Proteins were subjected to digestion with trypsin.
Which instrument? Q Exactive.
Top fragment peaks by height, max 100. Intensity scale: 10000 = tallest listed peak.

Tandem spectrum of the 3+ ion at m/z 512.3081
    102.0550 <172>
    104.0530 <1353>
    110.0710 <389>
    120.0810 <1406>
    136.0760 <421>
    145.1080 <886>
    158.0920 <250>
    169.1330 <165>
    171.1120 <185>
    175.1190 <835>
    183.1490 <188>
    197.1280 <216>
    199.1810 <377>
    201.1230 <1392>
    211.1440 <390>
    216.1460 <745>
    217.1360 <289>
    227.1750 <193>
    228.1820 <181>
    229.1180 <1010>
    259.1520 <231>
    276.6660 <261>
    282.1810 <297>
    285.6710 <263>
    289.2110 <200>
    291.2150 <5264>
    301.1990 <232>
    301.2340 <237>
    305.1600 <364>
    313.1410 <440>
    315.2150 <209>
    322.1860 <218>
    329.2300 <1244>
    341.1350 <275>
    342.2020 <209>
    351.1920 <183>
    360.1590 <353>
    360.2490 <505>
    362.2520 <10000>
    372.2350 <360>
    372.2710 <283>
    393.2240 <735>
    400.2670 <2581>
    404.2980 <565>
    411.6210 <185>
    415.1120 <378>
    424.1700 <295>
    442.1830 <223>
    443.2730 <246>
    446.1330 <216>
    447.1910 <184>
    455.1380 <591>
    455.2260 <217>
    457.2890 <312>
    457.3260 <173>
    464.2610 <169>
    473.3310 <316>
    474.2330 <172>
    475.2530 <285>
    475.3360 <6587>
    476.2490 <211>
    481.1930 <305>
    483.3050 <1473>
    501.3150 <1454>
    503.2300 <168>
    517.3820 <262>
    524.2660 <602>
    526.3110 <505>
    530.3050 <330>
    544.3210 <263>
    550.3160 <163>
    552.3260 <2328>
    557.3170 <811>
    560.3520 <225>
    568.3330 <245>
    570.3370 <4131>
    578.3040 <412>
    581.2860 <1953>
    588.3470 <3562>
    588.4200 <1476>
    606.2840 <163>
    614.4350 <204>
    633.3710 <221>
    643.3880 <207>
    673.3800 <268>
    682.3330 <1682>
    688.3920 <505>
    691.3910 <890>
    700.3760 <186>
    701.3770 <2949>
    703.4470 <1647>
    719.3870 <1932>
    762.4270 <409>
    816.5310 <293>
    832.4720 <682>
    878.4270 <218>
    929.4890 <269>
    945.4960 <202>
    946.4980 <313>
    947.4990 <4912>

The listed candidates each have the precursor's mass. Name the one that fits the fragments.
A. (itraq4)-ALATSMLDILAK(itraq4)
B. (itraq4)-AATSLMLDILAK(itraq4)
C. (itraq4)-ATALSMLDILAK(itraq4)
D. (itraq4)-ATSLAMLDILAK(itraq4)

Choice A ((itraq4)-ALATSMLDILAK(itraq4)). b and y ions with a match: 15 for A, 11 for B, 12 for C and 11 for D.

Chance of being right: 99%
Explained peaks: 291.2150 is y1 | 362.2520 is y2 | 475.3360 is y3 | 588.4200 is y4 | 703.4470 is y5 | 816.5310 is y6 | 568.3330 is y9++ | 216.1460 is b1 | 329.2300 is b2 | 400.2670 is b3 | 501.3150 is b4 | 588.3470 is b5 | 719.3870 is b6 | 832.4720 is b7 | 947.4990 is b8 | 457.3260 is y3-H2O | 483.3050 is b4-H2O | 570.3370 is b5-H2O | 701.3770 is b6-H2O | 929.4890 is b8-H2O | 301.2340 is a2 | 372.2710 is a3 | 560.3520 is a5 | 691.3910 is a6 | 199.1810 is internal IL-CO | 201.1230 is internal LD-CO | 227.1750 is internal IL | 229.1180 is internal LD | 342.2020 is internal LDI | 360.1590 is internal MLD | 447.1910 is internal SMLD | 104.0530 is imm(M) | 145.1080 is intact tag